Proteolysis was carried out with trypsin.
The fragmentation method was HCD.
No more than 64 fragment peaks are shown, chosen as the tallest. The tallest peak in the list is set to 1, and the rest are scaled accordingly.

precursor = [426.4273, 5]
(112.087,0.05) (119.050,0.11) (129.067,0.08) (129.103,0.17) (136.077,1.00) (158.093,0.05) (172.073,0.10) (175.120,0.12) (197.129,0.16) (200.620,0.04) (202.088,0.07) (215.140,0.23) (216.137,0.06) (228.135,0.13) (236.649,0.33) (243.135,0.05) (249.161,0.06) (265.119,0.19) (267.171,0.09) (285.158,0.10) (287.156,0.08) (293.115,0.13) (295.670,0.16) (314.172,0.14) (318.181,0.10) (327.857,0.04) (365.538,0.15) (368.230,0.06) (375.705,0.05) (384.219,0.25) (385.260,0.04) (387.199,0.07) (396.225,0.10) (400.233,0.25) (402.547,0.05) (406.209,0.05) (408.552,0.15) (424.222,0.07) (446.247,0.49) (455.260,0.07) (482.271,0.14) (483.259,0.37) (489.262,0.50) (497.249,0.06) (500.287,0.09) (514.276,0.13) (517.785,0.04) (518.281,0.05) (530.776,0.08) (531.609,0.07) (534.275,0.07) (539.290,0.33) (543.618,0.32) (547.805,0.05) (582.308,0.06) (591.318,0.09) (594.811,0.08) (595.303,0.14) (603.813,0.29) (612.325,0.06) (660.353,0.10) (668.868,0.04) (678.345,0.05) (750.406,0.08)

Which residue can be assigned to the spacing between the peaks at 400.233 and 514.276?
The gap equals 114.043 and corresponds to asparagine (N), which has a residue mass of 114.043.

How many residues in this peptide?
Residue count: 19.

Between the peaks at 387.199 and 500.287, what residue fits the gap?
Measured gap 113.088 versus residue mass 113.084: a match to leucine or isoleucine (L/I).

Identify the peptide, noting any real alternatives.
SKNGLYEIENGRPRNPAGR
How sure: 99%

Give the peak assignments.
Imm-Y	136.08
y13+++	489.26
y12+++	446.25
b5-NH3	483.26
y10-NH3++	539.29
y14+++	543.62
y11-NH3++	603.81
y4	400.23
y7++	384.22
EI-CO internal	215.14
YE-CO internal	265.12
y11+++	408.55
y10+++	365.54
b5-H2O	482.27
YE internal	293.12
y5	514.28
y1	175.12
NG internal	172.07
NGL internal	285.16
y12-NH3++	660.35
b5	500.29
y7-NH3	750.41
AG internal	129.07
b4	387.20
y11++	612.33
b2	216.14
y5-NH3	497.25
y1-NH3	158.09
y7-NH3++	375.71
y10++	547.81
Imm-R-NH3	112.09
EI internal	243.14
y4++	200.62
y12++	668.87

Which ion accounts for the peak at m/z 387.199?
The peak at m/z 387.199 is the ion b4, which here means the first 4 residues (SKNG), charge 1+.

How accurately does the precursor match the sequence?
The expected m/z is 426.4259, making the error +3.2 ppm.